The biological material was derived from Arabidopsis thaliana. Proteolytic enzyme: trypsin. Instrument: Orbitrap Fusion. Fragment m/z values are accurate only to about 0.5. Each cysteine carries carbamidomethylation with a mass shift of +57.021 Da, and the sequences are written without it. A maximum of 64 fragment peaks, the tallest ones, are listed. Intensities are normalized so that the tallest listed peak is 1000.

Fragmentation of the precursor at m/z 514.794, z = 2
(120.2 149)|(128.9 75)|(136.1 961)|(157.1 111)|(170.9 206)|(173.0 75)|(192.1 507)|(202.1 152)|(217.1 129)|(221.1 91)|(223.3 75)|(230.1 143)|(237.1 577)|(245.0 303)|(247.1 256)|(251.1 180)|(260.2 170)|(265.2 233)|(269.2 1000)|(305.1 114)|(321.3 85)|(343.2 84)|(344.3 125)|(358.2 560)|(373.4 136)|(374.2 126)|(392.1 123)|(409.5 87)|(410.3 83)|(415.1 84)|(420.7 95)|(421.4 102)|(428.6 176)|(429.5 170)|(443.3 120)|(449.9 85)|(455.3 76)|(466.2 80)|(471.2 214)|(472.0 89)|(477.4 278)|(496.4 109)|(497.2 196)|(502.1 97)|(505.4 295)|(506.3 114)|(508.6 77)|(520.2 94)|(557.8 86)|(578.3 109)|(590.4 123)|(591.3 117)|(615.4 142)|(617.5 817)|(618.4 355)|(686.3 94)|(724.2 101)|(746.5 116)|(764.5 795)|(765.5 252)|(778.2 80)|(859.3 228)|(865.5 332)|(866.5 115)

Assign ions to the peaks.
617.5 → y5
764.5 → y6
237.1 → a2
618.4 → y5 isotope
865.5 → y7
247.1 → b2-18
765.5 → y6 isotope
265.2 → b2
260.2 → y2
120.2 → Imm-F
373.4 → y3
866.5 → y7 isotope

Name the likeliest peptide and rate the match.
#1 YTFPFLIK [0.99]

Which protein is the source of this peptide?
Pentatricopeptide repeat-containing protein At2g29760, chloroplastic (PCMP-H33, O82380), residues 132 to 139; number of other genes with the same peptide: 2.